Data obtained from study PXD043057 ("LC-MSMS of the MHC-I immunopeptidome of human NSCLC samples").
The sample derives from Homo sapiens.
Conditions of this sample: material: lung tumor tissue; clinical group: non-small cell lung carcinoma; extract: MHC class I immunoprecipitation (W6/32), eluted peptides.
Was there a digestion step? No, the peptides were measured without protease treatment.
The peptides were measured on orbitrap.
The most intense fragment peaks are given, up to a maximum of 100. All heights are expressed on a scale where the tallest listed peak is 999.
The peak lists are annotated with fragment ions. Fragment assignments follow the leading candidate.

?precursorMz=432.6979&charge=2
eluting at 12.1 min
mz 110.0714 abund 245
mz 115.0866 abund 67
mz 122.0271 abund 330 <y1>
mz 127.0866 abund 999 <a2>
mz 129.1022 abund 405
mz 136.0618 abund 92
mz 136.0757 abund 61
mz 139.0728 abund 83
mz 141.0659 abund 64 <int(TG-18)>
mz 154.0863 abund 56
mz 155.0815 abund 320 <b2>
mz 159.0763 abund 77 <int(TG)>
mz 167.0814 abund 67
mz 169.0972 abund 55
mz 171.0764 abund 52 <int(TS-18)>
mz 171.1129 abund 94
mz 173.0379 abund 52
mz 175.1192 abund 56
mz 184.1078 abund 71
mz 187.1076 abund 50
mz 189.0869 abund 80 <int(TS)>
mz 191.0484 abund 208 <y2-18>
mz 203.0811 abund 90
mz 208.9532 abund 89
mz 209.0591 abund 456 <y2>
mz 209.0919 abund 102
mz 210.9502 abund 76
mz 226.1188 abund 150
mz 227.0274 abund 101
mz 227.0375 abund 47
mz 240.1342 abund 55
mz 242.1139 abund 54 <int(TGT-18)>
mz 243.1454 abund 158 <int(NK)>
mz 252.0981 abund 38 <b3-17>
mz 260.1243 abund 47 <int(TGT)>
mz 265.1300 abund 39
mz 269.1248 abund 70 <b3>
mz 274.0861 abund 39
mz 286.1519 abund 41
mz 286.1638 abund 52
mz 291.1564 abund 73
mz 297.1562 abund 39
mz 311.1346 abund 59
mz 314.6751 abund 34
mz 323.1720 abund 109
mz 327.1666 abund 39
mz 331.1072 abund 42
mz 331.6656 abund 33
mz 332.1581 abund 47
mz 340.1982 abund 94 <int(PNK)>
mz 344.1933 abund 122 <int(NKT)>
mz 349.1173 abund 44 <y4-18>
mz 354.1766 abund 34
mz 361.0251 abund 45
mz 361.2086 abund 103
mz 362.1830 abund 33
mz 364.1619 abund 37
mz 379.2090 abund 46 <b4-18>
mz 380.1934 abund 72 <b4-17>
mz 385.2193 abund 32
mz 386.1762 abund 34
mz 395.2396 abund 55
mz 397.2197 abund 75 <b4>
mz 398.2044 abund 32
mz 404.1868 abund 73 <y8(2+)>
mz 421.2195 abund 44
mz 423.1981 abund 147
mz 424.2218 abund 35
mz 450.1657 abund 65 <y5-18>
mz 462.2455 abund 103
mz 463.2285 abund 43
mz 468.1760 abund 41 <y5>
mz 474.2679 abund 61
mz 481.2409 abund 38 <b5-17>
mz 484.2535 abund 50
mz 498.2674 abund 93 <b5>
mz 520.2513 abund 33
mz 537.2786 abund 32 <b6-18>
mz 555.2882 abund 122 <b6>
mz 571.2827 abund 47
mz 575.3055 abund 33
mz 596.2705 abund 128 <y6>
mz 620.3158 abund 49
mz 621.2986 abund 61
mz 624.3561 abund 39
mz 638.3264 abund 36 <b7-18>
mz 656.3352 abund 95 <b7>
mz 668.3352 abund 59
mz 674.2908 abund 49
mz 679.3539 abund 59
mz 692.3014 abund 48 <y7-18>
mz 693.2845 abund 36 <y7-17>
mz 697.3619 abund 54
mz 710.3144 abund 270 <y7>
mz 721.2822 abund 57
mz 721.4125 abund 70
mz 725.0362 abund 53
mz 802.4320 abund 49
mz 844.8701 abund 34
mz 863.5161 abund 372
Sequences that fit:
* GPNKTGTSC - 99%
PTMs: none | Molecular formula: C33H57N11O14S | Calculated mass: 863.3807 Da | Error: +0.6 ppm | Share of listed intensity explained: 48% | Bond coverage: 8 of 8 | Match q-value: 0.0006 | Observed mass: 863.381 Da | Order not shown by the fragments: none